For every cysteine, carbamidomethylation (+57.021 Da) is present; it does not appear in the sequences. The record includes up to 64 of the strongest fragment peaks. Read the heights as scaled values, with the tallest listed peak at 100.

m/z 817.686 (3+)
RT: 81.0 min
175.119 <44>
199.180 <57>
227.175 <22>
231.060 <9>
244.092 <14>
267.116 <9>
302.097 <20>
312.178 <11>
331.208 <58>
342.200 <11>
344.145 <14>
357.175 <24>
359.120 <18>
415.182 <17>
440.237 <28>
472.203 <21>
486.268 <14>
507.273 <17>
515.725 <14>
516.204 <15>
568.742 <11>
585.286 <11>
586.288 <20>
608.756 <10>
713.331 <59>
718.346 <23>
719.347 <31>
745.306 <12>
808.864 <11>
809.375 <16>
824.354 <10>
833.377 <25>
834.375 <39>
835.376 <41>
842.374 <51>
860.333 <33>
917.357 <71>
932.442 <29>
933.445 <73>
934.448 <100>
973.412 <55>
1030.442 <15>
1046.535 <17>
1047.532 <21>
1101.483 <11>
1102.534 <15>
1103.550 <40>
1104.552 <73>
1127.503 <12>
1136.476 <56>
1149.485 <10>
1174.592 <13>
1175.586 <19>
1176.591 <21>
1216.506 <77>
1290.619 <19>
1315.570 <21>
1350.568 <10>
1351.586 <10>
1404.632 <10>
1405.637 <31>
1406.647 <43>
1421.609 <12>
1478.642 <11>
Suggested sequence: DREDGTADGIADVYMEGTDQHR
Match confidence: 90%
Not ruled out: DRADGTEDGIADVYMEGTDQHR (5%)
Monoisotopic mass: 2450.0404 Da
Explained intensity: 39%
Cleavages seen: 14 of 21
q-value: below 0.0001
Source protein: Isoleucine--tRNA ligase (ileS, Q5LNR7)
Position in protein: 593-614
Neutral mass: 2450.036 Da
Order taken from the database: D1-D4, G5-A7, G17-D19
Fragment assignments under the best match: 175.119 = y1, 312.178 = y2, 440.237 = y3, 713.331 = y6, 842.374 = y7, 973.412 = y8, 1136.476 = y9, 568.742 = y9^2, 1350.568 = y11, 1421.609 = y12, 516.204 = b4, 745.306 = b7, 860.333 = b8, 917.357 = b9, 1030.442 = b10, 515.725 = b10^2, 1101.483 = b11, 1216.506 = b12, 608.756 = b12^2, 1315.570 = b13, 1478.642 = b14, 244.092 = internal-ADG, 302.097 = internal-EDG, 357.175 = internal-ADGI

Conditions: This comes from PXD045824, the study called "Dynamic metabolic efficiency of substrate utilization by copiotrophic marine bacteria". Species listed for the study: Alteromonas macleodii and Ruegeria pomeroyi DSS-3. The sample: strain: DSS-3; material: cells; medium: acetate. enzyme=trypsin. Mass spectrometer: Orbitrap Fusion.